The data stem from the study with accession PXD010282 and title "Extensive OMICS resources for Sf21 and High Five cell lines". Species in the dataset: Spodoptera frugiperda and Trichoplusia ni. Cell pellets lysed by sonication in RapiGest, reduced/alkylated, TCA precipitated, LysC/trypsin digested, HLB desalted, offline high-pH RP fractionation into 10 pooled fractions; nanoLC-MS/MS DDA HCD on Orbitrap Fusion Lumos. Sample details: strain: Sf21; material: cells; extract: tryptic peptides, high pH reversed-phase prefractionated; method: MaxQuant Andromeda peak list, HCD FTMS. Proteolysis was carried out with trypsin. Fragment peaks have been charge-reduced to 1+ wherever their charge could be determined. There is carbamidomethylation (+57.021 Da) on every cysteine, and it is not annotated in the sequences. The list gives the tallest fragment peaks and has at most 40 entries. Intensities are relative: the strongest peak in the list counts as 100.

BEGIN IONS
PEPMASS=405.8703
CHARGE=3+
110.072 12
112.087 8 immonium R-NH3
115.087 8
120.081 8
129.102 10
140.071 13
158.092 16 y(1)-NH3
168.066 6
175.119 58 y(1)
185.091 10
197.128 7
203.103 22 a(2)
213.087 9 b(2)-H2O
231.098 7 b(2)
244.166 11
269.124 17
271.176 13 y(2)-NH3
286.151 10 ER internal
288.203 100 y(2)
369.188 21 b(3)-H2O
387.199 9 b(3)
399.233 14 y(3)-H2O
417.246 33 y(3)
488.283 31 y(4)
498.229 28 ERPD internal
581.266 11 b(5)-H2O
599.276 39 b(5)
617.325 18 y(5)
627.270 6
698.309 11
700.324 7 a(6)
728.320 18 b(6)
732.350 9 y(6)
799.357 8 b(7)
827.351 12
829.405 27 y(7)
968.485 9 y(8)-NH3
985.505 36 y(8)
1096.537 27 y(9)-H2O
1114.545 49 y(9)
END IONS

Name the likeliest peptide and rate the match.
{"TERPDEAEIR": 0.99}

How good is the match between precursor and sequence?
With a calculated m/z of 405.8703, the error comes to 0.0 ppm.

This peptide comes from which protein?
SFRICE_019123 (LOC118273956, A0A2H1WQ65, Spodoptera frugiperda), residues 16 to 25; it is shared, with other genes numbering 1.